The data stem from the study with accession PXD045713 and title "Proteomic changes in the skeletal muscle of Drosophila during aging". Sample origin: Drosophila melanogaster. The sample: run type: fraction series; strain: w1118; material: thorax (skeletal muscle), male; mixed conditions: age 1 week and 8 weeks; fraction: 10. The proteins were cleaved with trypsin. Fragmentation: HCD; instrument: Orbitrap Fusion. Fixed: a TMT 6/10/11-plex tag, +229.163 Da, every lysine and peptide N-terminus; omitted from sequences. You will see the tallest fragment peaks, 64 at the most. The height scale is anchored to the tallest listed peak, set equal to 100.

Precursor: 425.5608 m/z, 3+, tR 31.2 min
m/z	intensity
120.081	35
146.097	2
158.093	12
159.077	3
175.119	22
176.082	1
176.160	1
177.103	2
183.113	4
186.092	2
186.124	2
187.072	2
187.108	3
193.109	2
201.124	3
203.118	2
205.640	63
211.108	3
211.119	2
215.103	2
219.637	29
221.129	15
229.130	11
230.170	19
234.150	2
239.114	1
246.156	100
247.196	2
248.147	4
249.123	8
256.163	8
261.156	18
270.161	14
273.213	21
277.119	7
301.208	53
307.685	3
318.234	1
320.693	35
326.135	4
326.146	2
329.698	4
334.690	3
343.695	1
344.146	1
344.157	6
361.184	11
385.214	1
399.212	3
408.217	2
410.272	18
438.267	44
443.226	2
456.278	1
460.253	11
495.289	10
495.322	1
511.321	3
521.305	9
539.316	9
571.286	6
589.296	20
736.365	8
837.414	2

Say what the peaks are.
y_1 +R at 175.119, y_2 +A at 246.156, y_3 +D at 361.184, y_4 +V at 460.253, y_5 +E at 589.296, y_6 +F at 736.365, y_7 +T at 837.414, b_1 +A at 301.208, b_2 +H at 438.267, b_2++ at 219.637, b_3 +T at 539.316, b_3++ at 270.161, b_4++ +F at 343.695, b_5++ +E at 408.217, y_1-NH3 at 158.093, y_2-NH3 at 229.130, y_3-NH3 at 344.157, y_4-NH3 at 443.226, y_5-H2O at 571.286, b_3-H2O at 521.305, b_3-H2O++ at 261.156, b_4-H2O++ at 334.690, b_5-H2O++ at 399.212, a_1 at 273.213, a_2 at 410.272, a_3 at 511.321, DA-CO internal at 159.077, DA internal at 187.072, VD-CO internal at 187.108, HT-CO internal at 211.119, VD internal at 215.103, TF-CO internal at 221.129, HT internal at 239.114, TF internal at 249.123, FE internal at 277.119, EVD-H2O internal at 326.135, EVD internal at 344.146, Imm-F at 120.081, tag ion at 230.170

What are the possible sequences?
AHTFEVDAR, probability 0.99

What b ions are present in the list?
b1, b2, b3, b4 and b5.

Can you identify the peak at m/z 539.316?
The peak at m/z 539.316 comes from b_3, that is, the first 3 residues (AHT), charge 1+.

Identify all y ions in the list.
y1, y2, y3, y4, y5, y6 and y7.

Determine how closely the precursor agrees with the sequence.
theoretical_mz=425.5612; error=-1.0 ppm.